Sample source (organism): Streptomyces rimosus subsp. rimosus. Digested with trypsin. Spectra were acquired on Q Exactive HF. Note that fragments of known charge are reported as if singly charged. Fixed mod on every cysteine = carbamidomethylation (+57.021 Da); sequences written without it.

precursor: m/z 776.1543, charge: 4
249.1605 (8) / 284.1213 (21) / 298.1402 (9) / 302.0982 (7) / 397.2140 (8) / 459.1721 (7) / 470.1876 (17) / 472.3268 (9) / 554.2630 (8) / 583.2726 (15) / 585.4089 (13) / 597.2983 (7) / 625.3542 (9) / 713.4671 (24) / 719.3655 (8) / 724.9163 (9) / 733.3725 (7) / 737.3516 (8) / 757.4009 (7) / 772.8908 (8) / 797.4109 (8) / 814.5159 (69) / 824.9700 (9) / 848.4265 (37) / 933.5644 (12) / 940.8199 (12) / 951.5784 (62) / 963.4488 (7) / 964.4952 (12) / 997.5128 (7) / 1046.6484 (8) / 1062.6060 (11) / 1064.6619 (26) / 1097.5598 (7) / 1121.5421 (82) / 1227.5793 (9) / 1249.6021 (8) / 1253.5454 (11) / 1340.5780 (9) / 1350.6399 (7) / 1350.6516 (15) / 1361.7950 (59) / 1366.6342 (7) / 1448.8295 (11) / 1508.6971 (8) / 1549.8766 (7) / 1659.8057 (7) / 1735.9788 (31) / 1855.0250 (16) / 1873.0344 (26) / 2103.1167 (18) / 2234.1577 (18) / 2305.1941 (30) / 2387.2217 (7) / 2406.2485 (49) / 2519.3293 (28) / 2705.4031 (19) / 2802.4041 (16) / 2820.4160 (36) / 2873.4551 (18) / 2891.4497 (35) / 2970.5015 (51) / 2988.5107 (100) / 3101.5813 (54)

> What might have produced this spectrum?
IPADGELTAMTEHSVTSPAELHTQLALIR
ID confidence: 0.99

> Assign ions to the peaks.
298.1402 internal PAE, 302.0982 internal DGE, 397.2140 b4, 470.1876 internal PADGE, 472.3268 y4, 583.2726 b6, 585.4089 y5, 713.4671 y6, 724.9163 y13++, 797.4109 b8, 814.5159 y7, 824.9700 y15++, 933.5644 y8-H2O, 940.8199 y26+++, 951.5784 y8, 964.4952 y27+++, 1046.6484 y9-H2O, 1064.6619 y9, 1361.7950 y12, 1366.6342 b13, 1448.8295 y13, 1549.8766 y14, 1735.9788 y16, 1855.0250 y17-H2O, 1873.0344 y17, 2103.1167 y19, 2234.1577 y20, 2305.1941 y21, 2406.2485 y22, 2519.3293 y23, 2705.4031 y25, 2802.4041 y26-H2O, 2820.4160 y26, 2873.4551 y27-H2O, 2891.4497 y27, 2970.5015 y28-H2O, 2988.5107 y28

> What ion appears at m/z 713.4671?
Ion y6 is the peak at m/z 713.4671: the last 6 residues (QLALIR), charge 1+.